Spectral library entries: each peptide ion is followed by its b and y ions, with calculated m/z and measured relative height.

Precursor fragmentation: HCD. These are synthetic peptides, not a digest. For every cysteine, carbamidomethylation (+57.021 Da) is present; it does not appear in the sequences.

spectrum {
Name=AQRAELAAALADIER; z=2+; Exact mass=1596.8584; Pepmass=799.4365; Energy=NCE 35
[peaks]
175.1190 : 75 (y1+)
200.1030 : 20 (b2+)
304.1616 : 6 (y2+)
356.2041 : 23 (b3+)
370.7061 : 2 (b7++)
406.2247 : 11 (b8++)
417.2456 : 100 (y3+)
427.2412 : 7 (b4+)
441.7432 : 15 (b9++)
498.2853 : 5 (b10++)
532.2725 : 6 (y4+)
533.8038 : 2 (b11++)
556.2838 : 18 (b5+)
591.3173 : 2 (b12++)
603.3097 : 8 (y5+)
669.3679 : 6 (b6+)
699.8886 : 8 (y13++)
716.3937 : 7 (y6+)
740.4050 : 8 (b7+)
763.9179 : 3 (y14++)
787.4308 : 16 (y7+)
811.4421 : 14 (b8+)
858.4680 : 21 (y8+)
882.4792 : 27 (b9+)
929.5051 : 30 (y9+)
995.5632 : 11 (b10+)
1042.5891 : 26 (y10+)
1066.6003 : 7 (b11+)
1171.6317 : 15 (y11+)
1181.6273 : 81 (b12+)
1242.6688 : 30 (y12+)
1294.7114 : 5 (b13+)
1423.7540 : 15 (b14+)
}

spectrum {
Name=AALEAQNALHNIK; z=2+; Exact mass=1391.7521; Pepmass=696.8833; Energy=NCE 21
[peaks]
147.1128 : 50 (y1+)
256.1656 : 38 (b3+)
260.1969 : 25 (y2+)
374.2398 : 62 (y3+)
385.2082 : 50 (b4+)
456.2453 : 25 (b5+)
504.7829 : 25 (y9++)
511.2987 : 75 (y4+)
567.2885 : 12 (b11++)
569.3042 : 50 (y10++)
584.3038 : 12 (b6+)
623.8306 : 25 (b12++)
624.3828 : 25 (y5+)
625.8462 : 100 (y11++)
695.4199 : 25 (y6+)
769.3839 : 25 (b8+)
809.4628 : 50 (y7+)
882.4680 : 25 (b9+)
937.5214 : 50 (y8+)
1008.5585 : 62 (y9+)
1019.5269 : 38 (b10+)
1133.5698 : 12 (b11+)
1137.6011 : 25 (y10+)
1246.6538 : 38 (b12+)
}

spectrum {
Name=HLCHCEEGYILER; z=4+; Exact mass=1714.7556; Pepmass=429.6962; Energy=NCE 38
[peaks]
175.1190 : 59 (y1+)
209.1264 : 4 (y3++)
251.1503 : 18 (b2+)
274.6235 : 4 (b4++)
304.1616 : 38 (y2+)
354.6389 : 18 (b5++)
411.1809 : 8 (b3+)
417.2456 : 100 (y3+)
419.1602 : 23 (b6++)
483.6815 : 15 (b7++)
512.1922 : 32 (b8++)
530.3297 : 16 (y4+)
548.2398 : 15 (b4+)
708.2704 : 5 (b5+)
837.3130 : 4 (b6+)
1023.3771 : 9 (b8+)
}